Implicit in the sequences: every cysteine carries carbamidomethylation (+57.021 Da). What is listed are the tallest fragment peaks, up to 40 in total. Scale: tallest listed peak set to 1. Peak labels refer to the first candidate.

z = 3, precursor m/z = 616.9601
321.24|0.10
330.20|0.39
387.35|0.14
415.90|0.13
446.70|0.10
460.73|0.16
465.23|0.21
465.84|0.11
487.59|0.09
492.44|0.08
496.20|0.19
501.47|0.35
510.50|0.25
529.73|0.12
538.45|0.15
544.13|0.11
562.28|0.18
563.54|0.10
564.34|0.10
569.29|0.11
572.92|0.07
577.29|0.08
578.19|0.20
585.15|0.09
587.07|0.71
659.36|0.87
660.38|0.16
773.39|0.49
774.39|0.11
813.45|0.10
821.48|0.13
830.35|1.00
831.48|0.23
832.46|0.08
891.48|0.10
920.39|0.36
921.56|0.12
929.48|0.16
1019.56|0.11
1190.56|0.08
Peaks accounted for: y_4 (562.28) | y_5 +P (659.36) | y_5²⁺ (330.20) | y_6 +N (773.39) | y_6²⁺ (387.35) | y_7 +G (830.35) | y_7²⁺ (415.90) | y_8 +V (929.48) | y_8²⁺ (465.23) | b_7 (821.48) | b_8 +V (920.39) | b_8²⁺ (460.73) | b_9 +V (1019.56) | b_9²⁺ (510.50) | b_11 +GN (1190.56) | y_7-NH3 (813.45) | y_10-H2O²⁺ (563.54) | b_9-H2O²⁺ (501.47) | b_11-H2O²⁺ (587.07) | y_5 13C (660.38) | y_6 13C (774.39) | y_7 13C (831.48) | b_8 13C (921.56)
Sequences that fit:
* DLKTM(+15.99)TDVVGNPEEER (probable)
Modified residues: oxidation on M5; Calculated monoisotopic mass: 1847.8571 Da; Precursor error: +0.7 ppm; Cleavages seen: 6 of 15; From protein: SWI/SNF-related matrix-associated actin-dependent regulator of chromatin subfamily D member 1 (Smarcd1, Q61466); Position in protein: 462-477; Precursor neutral mass: 1847.858 Da

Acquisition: The sample originates from Mus musculus. Sample conditions: strain: E14; material: embryonic stem cells; extract: formaldehyde cross-linked FLAG affinity purification eluate, all gel bands. Cleaved with trypsin. Setup: LTQ Orbitrap Velos, CID. Fragment m/z values are accurate only to about 0.5.